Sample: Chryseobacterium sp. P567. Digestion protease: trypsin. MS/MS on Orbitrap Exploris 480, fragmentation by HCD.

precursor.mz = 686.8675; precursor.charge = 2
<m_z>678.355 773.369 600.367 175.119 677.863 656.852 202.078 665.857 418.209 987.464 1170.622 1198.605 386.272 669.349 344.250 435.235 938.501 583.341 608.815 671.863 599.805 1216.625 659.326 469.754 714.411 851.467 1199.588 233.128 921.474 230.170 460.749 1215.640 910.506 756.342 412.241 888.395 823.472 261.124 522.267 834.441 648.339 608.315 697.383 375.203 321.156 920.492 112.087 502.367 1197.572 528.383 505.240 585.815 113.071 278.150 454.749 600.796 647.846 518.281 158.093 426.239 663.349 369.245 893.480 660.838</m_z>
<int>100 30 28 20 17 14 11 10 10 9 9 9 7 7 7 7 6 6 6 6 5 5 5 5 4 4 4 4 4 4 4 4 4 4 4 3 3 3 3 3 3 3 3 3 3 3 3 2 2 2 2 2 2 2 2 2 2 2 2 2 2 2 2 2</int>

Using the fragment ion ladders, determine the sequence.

The precursor, m/z 686.8675 with charge state 2+, has neutral mass 1371.720 Da.

Series: y; read from: C-terminus; start: water plus a proton (19.018):
y1 175.119: +156.101 = R
y3 435.235: +260.116 = possibly L/I + M(+15.99), or P + Y
y4 522.267: +87.032 = S
y5 659.326: +137.059 = H
y6 773.369: +114.043 = N
y7 888.395: +115.026 = D
y8 987.464: +99.069 = V
From the last y ion up to MH+: 385.26 = R with the terminal +229.16

From the N-terminus, the b series, with one proton (1.007) as its origin:
b1 386.272: +385.265 = R with the terminal +229.16
b3 600.367: +214.095 = possibly D + V
b4 714.411: +114.044 = N
b5 851.467: +137.056 = H
b6 938.501: +87.034 = S
The last b ion falls 416.22 short of MH+ minus water, which corresponds to an open gap

Sequence with mass gaps: (+229.16)-RVDNHS{260.116}R.

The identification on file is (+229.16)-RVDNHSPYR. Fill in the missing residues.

260.116 Da is PY, whose residues add up to 260.116.
Calculated mass 1371.721 Da; observed 1371.720 Da.

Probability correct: 99%
Peak labels: p-NH3^2+ 678.355 | y6 773.369 | b3 600.367 | y1 175.119 | p-H2O^2+ 677.863 | y3-NH3 418.209 | y8 987.464 | b1 386.272 | y3 435.235 | b6 938.501 | b3-NH3 583.341 | y5 659.326 | b6^2+ 469.754 | b4 714.411 | b5 851.467 | int PY-CO 233.128 | b6-NH3 921.474 | cleaved tag 230.170 | b6-H2O^2+ 460.749 | a6 910.506 | y6-NH3 756.342 | y7 888.395 | a5 823.472 | int PY 261.124 | y4 522.267 | b5-NH3 834.441 | b4-NH3 697.383 | y2-NH3 321.156 | b6-H2O 920.492 | imm(R-NH3) 112.087 | y4-NH3 505.240 | b7^2+ 518.281 | y1-NH3 158.093 | b5^2+ 426.239